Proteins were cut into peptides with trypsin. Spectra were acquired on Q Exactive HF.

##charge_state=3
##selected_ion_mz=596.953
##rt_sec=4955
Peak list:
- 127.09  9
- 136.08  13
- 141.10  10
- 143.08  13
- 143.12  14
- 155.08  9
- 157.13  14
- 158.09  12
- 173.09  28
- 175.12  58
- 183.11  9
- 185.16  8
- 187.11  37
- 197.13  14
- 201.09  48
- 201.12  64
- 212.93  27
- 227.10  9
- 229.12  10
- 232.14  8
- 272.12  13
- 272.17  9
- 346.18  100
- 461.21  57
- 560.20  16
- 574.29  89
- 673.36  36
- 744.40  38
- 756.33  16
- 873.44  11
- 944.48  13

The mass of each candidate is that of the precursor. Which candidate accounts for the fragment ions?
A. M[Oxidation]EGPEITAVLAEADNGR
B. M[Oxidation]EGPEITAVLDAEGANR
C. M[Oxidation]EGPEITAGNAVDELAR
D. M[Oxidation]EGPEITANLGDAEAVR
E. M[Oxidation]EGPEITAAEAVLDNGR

Option E. Number of matched b and y ions: 6 for A, 3 for B, 3 for C, 3 for D and 10 for E.

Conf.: 0.99
Marked peaks: internal-GP-CO = 127.09; internal-AA = 143.08; internal-GP = 155.08; y1-NH3 = 158.09; internal-TA = 173.09; y1 = 175.12; internal-AE = 201.09; internal-LD-CO = 201.12; internal-PE = 227.10; internal-LD = 229.12; y2 = 232.14; internal-AAE = 272.12; y3 = 346.18; y4 = 461.21; b5 = 560.20; y5 = 574.29; y6 = 673.36; y7 = 744.40; b7-H2O = 756.33; y8 = 873.44; y9 = 944.48